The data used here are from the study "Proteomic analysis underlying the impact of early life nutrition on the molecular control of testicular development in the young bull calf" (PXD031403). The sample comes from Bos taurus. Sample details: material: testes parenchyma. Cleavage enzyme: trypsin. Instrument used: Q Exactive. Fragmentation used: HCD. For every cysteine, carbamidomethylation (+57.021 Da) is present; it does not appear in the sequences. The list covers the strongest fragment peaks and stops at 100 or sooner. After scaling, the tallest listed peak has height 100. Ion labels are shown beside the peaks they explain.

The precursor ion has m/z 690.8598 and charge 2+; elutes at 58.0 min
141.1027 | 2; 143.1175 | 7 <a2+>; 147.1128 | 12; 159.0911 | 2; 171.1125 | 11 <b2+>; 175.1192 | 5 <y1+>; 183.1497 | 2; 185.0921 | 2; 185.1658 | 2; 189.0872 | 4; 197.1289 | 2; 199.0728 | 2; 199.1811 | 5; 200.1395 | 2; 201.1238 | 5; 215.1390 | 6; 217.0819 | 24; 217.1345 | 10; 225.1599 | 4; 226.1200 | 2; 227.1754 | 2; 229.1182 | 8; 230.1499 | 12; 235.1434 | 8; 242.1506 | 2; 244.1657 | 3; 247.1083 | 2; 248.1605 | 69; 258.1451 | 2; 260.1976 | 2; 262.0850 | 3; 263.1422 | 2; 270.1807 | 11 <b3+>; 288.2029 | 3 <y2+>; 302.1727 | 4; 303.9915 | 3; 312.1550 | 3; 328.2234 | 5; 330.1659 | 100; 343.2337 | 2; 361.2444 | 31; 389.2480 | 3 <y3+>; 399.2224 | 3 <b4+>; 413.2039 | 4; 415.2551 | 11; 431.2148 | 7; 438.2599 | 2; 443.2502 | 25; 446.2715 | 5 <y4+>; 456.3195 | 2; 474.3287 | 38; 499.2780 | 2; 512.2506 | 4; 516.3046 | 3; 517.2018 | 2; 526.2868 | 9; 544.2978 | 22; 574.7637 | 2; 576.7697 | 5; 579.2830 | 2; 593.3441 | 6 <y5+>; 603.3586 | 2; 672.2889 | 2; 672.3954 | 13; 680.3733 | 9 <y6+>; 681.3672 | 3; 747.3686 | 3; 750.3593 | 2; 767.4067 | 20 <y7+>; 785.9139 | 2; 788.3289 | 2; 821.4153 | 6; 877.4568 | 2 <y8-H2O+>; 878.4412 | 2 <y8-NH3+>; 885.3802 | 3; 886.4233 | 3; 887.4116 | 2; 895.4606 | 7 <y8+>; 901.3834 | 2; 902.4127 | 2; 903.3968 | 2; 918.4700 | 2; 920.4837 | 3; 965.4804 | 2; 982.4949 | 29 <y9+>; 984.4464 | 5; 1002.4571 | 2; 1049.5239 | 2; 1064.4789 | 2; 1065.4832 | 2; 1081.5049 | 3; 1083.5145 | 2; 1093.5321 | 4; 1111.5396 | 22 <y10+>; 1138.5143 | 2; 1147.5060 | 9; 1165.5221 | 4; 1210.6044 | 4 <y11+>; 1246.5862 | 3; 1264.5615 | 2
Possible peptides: {"GLVESQSSFGTLR": "firm"}
PTMs: none
Share of listed intensity explained: 20%
Bond coverage: 11 of 12
Protein match: Gasdermin E (GSDME, E1BFC3)
Observed mass: 1379.705 Da
Order not fixed by the main ion series: G1-L2